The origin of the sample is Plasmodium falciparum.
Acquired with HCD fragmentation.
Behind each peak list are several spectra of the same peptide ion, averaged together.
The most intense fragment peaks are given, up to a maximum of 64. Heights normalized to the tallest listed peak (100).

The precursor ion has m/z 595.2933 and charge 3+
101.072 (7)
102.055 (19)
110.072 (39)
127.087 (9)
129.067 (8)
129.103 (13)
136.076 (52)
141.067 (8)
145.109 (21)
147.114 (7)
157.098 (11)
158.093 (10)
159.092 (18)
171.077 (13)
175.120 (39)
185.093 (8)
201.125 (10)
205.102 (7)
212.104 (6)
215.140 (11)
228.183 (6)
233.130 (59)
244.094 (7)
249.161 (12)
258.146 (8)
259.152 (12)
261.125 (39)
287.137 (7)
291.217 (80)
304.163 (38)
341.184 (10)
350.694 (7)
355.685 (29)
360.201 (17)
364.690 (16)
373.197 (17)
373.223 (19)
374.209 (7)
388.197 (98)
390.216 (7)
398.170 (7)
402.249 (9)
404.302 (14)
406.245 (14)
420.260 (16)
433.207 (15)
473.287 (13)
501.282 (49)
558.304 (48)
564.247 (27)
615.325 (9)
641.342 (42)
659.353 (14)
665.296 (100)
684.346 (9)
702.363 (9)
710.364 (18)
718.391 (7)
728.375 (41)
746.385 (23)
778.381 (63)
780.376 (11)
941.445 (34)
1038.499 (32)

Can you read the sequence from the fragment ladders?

The precursor ion (m/z 595.2933, charge 3+) has a neutral mass of 1782.858 Da.

y ions: C-terminus first, starting mass water plus a proton (19.018):
y1 175.120: +156.102 = R
y2 304.163: +129.043 = E
y3 433.207: +129.044 = E
y4 564.247: +131.040 = M
y5 665.296: +101.049 = T
y6 778.381: +113.085 = L/I
y7 941.445: +163.064 = Y
y8 1038.499: +97.054 = P
From the final y ion to the full peptide (MH+): 745.37 = an unassigned stretch

Here is the b series, read from the N-terminus and starting from a proton (1.007):
b ion 259.152: +258.145 = perhaps N, or G + G, after taking off the terminal +144.10
b ion 388.197: +129.045 = E
b ion 501.282: +113.085 = L/I
b ion 558.304: +57.022 = G
b ion 659.353: +101.049 = T
b ion 746.385: +87.032 = S

From these steps alone: {258.145}ELGTSPYLTMEER. L stands for leucine or isoleucine, which have the same mass.

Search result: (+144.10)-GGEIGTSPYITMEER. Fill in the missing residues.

Gap 258.145 -> (+144.10)-GG (258.145)
Total: 1782.858 Da calculated, 1782.858 Da from the precursor.

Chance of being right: 99%
Peak labels: 665.296 y5, 388.197 b3, 778.381 y6, 233.130 int. PY-CO, 136.076 imm. Y, 501.282 b4, 558.304 b5, 641.342 b6-H2O, 728.375 b7-H2O, 261.125 int. PY, 175.120 y1, 304.163 y2, 941.445 y7, 1038.499 y8, 564.247 y4, 746.385 b7, 145.109 intact tag, 102.055 imm. E, 360.201 a3, 433.207 y3, 659.353 b6, 473.287 a4, 259.152 b2, 157.098 int. SP-CO, 215.140 int. IT, 158.093 y1-NH3, 185.093 int. SP, 287.137 y2-NH3, 718.391 a7, 374.209 int. PYI